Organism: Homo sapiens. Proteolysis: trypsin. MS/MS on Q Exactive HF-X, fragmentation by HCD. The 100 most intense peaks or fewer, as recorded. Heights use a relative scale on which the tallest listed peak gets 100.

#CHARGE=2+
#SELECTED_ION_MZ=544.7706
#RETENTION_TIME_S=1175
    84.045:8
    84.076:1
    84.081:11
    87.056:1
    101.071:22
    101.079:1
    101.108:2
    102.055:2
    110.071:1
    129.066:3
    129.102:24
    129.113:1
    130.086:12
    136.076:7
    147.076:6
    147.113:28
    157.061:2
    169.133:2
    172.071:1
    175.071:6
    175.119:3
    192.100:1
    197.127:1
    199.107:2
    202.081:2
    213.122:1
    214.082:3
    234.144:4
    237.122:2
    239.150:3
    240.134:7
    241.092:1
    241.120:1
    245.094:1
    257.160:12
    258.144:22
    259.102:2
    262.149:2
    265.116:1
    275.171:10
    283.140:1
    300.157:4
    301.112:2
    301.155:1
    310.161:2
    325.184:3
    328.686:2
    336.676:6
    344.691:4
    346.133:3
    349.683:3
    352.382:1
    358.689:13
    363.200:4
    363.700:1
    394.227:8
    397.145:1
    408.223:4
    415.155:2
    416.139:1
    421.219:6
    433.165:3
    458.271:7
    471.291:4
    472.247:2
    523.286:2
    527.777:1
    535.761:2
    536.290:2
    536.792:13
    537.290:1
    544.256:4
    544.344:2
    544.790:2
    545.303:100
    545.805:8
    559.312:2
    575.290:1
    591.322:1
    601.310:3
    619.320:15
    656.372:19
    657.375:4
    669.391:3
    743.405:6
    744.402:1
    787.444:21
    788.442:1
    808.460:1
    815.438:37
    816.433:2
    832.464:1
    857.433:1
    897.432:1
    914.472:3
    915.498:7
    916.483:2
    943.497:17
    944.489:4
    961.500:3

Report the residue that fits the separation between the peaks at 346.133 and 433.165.
The interval measures 87.032 and matches serine (S), residue mass 87.032.

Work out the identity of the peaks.
175.119 is y1, 262.149 is y2, 458.271 is y4, 559.312 is y5, 656.372 is y6, 328.686 is y6^2, 743.405 is y7, 857.433 is y8, 914.472 is y9, 175.071 is b2, 346.133 is b4, 433.165 is b5, 363.200 is y7-H2O^2, 897.432 is y9-NH3, 157.061 is b2-H2O, 214.082 is b3-H2O, 415.155 is b5-H2O, 416.139 is b5-NH3, 147.076 is a2, 535.761 is parent-H2O^2, 87.056 is imm(N), 129.113 is imm(R), 363.700 is y7-H2O^2 M+1, 657.375 is y6 M+1, 744.402 is y7 M+1

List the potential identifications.
SSGNSPTPVSR - 99%

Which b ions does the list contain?
b2, b4 and b5.

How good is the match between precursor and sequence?
A theoretical m/z of 544.7702 puts the error at +0.8 ppm.

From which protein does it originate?
BAG family molecular chaperone regulator 4 (BAG4, O95429), residues 175 to 185.

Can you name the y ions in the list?
y1, y2, y4, y5, y6, y7, y8 and y9.